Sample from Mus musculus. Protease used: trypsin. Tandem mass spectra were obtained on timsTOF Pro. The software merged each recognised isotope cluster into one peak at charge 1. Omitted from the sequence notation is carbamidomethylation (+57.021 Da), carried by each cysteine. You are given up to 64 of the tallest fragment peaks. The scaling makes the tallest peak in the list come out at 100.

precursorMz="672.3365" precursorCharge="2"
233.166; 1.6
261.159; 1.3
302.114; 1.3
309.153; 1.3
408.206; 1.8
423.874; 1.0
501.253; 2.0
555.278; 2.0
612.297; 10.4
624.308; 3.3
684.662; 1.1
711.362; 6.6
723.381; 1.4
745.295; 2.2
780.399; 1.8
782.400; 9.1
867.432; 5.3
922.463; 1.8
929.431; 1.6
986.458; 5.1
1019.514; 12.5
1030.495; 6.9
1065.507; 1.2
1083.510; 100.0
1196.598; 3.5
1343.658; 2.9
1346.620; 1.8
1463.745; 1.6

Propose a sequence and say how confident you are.
FLPGM[Oxidation]AVGFSSSK [very strong]

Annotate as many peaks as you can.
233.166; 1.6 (a2)
261.159; 1.3 (b2)
302.114; 1.3 (int(PGM[Oxidation]))
309.153; 1.3 (none)
408.206; 1.8 (y4)
423.874; 1.0 (none)
501.253; 2.0 (none)
555.278; 2.0 (y5)
612.297; 10.4 (y6)
624.308; 3.3 (none)
684.662; 1.1 (none)
711.362; 6.6 (y7)
723.381; 1.4 (none)
745.295; 2.2 (none)
780.399; 1.8 (none)
782.400; 9.1 (y8)
867.432; 5.3 (none)
922.463; 1.8 (y10-CH4SO)
929.431; 1.6 (y9)
986.458; 5.1 (y10)
1019.514; 12.5 (y11-CH4SO)
1030.495; 6.9 (none)
1065.507; 1.2 (y11-H2O)
1083.510; 100.0 (y11)
1196.598; 3.5 (y12)
1343.658; 2.9 (parent)
1346.620; 1.8 (none)
1463.745; 1.6 (none)